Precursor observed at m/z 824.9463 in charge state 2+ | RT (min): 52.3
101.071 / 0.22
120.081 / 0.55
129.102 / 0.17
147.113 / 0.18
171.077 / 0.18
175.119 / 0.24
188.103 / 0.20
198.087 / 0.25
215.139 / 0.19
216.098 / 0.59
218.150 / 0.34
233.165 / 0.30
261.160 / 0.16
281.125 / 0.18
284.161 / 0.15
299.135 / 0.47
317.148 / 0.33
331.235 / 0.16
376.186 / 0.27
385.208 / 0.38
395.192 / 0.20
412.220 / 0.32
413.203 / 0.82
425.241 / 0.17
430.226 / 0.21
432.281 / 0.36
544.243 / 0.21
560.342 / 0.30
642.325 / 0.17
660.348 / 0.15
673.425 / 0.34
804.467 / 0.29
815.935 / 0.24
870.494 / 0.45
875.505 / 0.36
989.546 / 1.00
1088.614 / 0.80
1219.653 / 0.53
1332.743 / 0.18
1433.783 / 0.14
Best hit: QSTLMVNAMLQTLAK
Probability: 0.99
Mods: none; Calculated mass: 1647.8688 Da; Matched intensity: 74%; Cleavages seen: 13 of 14; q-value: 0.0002; Observed mass: 1647.878 Da; Residues the ladder does not order: Q1-S2
Labelled peaks:
101.071,a1
129.102,y1-18
147.113,y1
188.103,a2
198.087,b2-18
215.139,internal-TL
216.098,b2
218.150,y2
299.135,b3-18
317.148,b3
331.235,y3
412.220,b4-18
413.203,b4-17
430.226,b4
432.281,y4
544.243,b5-17
560.342,y5
642.325,b6-18
673.425,y6
804.467,y7
815.935,precursor-18^2+
875.505,y8
989.546,y9
1088.614,y10
1219.653,y11
1332.743,y12
1433.783,y13

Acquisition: The proteins were cleaved with trypsin. MS instrument: Q Exactive.